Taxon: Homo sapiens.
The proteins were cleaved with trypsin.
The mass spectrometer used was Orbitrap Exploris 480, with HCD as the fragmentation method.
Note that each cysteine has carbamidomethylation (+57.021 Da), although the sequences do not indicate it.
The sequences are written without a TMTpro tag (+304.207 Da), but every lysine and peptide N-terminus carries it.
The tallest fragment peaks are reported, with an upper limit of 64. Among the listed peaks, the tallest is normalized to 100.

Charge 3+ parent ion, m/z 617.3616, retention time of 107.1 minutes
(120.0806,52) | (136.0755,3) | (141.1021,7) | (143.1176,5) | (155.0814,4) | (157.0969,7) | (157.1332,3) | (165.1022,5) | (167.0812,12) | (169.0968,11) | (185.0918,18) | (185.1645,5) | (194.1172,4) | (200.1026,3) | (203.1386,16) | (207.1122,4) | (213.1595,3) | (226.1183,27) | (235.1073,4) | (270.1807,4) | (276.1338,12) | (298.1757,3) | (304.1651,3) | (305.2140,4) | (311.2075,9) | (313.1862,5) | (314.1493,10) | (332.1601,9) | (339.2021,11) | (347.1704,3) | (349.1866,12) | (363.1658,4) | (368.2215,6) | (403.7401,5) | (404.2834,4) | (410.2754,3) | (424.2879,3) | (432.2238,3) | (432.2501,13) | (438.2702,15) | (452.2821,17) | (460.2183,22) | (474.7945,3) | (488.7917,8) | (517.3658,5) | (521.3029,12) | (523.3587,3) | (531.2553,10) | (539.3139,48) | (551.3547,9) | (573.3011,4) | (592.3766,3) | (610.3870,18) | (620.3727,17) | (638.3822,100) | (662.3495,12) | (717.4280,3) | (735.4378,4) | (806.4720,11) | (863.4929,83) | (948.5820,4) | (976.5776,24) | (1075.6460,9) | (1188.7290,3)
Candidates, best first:
1. FSVPAGIVIPSFQAL 99%
Modified residues: only the fixed ones
Molecular formula: C83[13C]7H141N17[15N]2O22
Specificity: one end was not made by the enzyme
Identified fragments: b3 at 638.3822 | b6 at 863.4929 | F immonium at 120.0806 | b2 at 539.3139 | internal PAG at 226.1183 | b7 at 976.5776 | internal PSFQ at 460.2183 | internal PS at 185.0918 | a3 at 610.3870 | b3-H2O at 620.3727 | b1 at 452.2821 | y2 at 203.1386 | internal PAGIV at 438.2702 | b2-H2O at 521.3029 | internal PS-H2O at 167.0812 | internal FQ at 276.1338 | y6 at 662.3495 | internal PA at 169.0968 | internal PAGI at 339.2021 | b5 at 806.4720 | internal PSFQA at 531.2553 | internal PSF-H2O at 314.1493 | internal PSF at 332.1601 | b8 at 1075.6460 | internal PAGIVI at 551.3547 | internal PS-CO at 157.0969 | internal PA-CO at 141.1021 | y3-H2O at 313.1862 | internal IV-CO at 185.1645 | intact tag at 305.2140 | internal SF-CO at 207.1122 | internal GIV at 270.1807 | internal SF at 235.1073 | b4 at 735.4378 | internal SFQ at 363.1658 | a7 at 948.5820 | internal FQA at 347.1704 | internal QA at 200.1026 | internal IV at 213.1595 | a1 at 424.2879 | b4-H2O at 717.4280 | internal IPS at 298.1757 | b9 at 1188.7290